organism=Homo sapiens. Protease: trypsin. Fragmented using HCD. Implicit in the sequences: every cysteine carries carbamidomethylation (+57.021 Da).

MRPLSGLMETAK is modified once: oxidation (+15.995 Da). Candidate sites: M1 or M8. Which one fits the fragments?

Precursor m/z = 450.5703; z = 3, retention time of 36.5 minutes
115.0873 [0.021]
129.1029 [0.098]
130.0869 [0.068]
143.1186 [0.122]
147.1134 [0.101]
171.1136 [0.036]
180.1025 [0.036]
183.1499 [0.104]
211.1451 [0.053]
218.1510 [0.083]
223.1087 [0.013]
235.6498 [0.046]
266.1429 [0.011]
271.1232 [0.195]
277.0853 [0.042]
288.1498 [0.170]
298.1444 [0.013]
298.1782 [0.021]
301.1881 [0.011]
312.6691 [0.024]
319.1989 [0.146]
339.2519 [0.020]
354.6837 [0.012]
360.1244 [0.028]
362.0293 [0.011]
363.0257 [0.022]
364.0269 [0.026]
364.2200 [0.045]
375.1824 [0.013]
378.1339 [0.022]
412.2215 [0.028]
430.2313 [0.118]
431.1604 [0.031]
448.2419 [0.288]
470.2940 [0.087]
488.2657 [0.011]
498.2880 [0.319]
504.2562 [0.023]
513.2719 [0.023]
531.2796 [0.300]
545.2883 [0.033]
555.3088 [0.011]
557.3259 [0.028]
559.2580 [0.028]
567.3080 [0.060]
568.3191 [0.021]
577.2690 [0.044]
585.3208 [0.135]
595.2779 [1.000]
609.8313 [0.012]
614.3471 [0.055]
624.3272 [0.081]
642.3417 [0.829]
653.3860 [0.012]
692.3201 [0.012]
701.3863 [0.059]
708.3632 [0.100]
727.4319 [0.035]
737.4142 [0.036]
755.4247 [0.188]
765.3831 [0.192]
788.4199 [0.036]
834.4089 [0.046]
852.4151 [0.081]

Ion evidence (b_4 at 498.2880, y_5 at 595.2779 and b_6 at 642.3417) fits M8, not M1. Modified at M8: MRPLSGLM[Oxidation]ETAK.

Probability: 0.99
Peaks accounted for: 129.1029: y_1-18 | 130.0869: y_1-17 | 143.1186: int. GL-28 | 147.1134: y_1 | 171.1136: int. GL | 183.1499: int. PL-28 | 211.1451: int. PL | 218.1510: y_2 | 266.1429: y_5-64^2 | 271.1232: b_2-17 | 277.0853: int. M[Oxidation]E | 288.1498: b_2 | 298.1444: y_5^2 | 298.1782: int. PLS | 301.1881: y_3-18 | 312.6691: b_6-18^2 | 319.1989: y_3 | 354.6837: y_6^2 | 360.1244: int. M[Oxidation]ET-18 | 378.1339: int. M[Oxidation]ET | 430.2313: y_4-18 | 448.2419: y_4 | 470.2940: a_4 | 498.2880: b_4 | 531.2796: y_5-64 | 557.3259: a_5 | 567.3080: b_5-18 | 577.2690: y_5-18 | 585.3208: b_5 | 595.2779: y_5 | 609.8313: y_11^2 | 614.3471: a_6 | 624.3272: b_6-18 | 642.3417: b_6 | 701.3863: y_7-64 | 708.3632: y_6 | 727.4319: a_7 | 737.4142: b_7-18 | 755.4247: b_7 | 765.3831: y_7 | 788.4199: y_8-64 | 834.4089: y_8-18 | 852.4151: y_8